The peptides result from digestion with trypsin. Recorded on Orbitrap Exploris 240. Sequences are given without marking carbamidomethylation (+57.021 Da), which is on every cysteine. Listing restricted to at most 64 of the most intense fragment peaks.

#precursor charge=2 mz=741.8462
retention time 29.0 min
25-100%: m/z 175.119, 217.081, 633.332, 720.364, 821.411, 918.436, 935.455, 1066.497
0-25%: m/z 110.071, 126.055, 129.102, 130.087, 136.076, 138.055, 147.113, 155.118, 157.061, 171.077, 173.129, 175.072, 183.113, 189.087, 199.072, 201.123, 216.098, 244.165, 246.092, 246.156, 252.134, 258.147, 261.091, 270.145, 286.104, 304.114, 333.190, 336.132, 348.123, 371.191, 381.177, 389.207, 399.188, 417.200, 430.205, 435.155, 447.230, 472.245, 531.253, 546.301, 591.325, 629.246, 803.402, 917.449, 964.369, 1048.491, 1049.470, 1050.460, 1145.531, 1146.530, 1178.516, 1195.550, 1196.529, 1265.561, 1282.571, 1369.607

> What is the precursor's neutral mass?
1481.678 Da, the result of (m/z minus 1.00728) times 2.

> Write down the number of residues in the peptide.
Length: 14 residues.

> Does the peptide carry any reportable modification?
No, nothing to report.

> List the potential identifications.
LSSEMNTSSVNSAR, high, 99%

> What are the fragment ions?
175.119 [y1], 246.156 [y2], 333.190 [y3], 447.230 [y4], 546.301 [y5], 633.332 [y6], 720.364 [y7], 821.411 [y8], 935.455 [y9], 1066.497 [y10], 1282.571 [y12], 1369.607 [y13], 201.123 [b2], 417.200 [b4], 430.205 [y4-NH3], 803.402 [y8-H2O], 917.449 [y9-H2O], 918.436 [y9-NH3], 1048.491 [y10-H2O], 1049.470 [y10-NH3], 1178.516 [y11-NH3], 183.113 [b2-H2O], 270.145 [b3-H2O], 399.188 [b4-H2O], 173.129 [a2], 157.061 [int SS-H2O], 171.077 [int TS-H2O], 175.072 [int SS], 189.087 [int TS], 199.072 [int SE-H2O], 216.098 [int NT], 217.081 [int SE], 246.092 [int MN], 261.091 [int EM], 286.104 [int SSE-H2O], 304.114 [int SSE], 348.123 [int SEM], 435.155 [int SSEM]

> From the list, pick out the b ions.
b2 and b4.

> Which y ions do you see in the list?
y1, y2, y3, y4, y5, y6, y7, y8, y9, y10, y12 and y13.

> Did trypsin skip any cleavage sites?
None present.